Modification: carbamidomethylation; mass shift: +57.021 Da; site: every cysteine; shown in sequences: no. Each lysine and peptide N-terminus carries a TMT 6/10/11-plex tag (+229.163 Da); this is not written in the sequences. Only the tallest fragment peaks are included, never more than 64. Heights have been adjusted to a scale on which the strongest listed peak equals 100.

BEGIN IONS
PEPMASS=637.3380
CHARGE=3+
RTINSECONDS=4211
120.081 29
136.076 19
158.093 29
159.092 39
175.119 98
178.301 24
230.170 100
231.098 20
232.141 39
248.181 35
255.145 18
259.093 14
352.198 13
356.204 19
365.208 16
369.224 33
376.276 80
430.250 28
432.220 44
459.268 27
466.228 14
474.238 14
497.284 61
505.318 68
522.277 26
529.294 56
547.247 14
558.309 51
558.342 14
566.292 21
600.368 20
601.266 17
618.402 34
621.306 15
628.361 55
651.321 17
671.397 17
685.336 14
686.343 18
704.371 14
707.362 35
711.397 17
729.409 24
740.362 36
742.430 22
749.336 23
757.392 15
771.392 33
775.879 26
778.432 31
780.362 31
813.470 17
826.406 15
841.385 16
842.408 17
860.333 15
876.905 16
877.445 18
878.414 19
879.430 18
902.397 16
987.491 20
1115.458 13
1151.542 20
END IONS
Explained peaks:
* 175.119 = y(1) +R
* 369.224 = y(3) +PP
* 497.284 = y(4) +Q
* 430.250 = b(2) +AE
* 558.309 = b(3) +Q
* 671.397 = b(4) +L
* 742.430 = b(5) +A
* 813.470 = b(6) +A
* 707.362 = b(11)++
* 771.392 = b(12)++ +Q
* 158.093 = y(1)-NH3
* 255.145 = y(2)-NH3
* 352.198 = y(3)-NH3
* 1151.542 = y(10)-NH3
* 230.170 = tag ion
Likeliest peptide: AEQLAAEAERDQPPR
P(correct): 99%
Mods: only the fixed ones | Formula: C77[13C]4H133N24[15N]O28 | Theoretical neutral mass: 1908.9856 Da | Precursor error: +3.4 ppm | Matched intensity: 32% | Bond coverage: 8 of 14 | Source protein: Pre-mRNA-splicing factor SYF1 (Xab2, Q9DCD2) | Organism: Mus musculus | Observed mass: 1908.992 Da | Order not shown by the fragments: A1-E2, E7-D11

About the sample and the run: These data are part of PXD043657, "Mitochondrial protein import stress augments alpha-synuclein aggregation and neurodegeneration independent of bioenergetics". Sample organism: Mus musculus. Experimental condition: material: spinal cord, Triton X-100 insoluble fraction; extract: 0.5% Triton X-100 insoluble fraction. The proteins underwent trypsin digestion. The mass spectrometer used for acquisition was Orbitrap Fusion Lumos.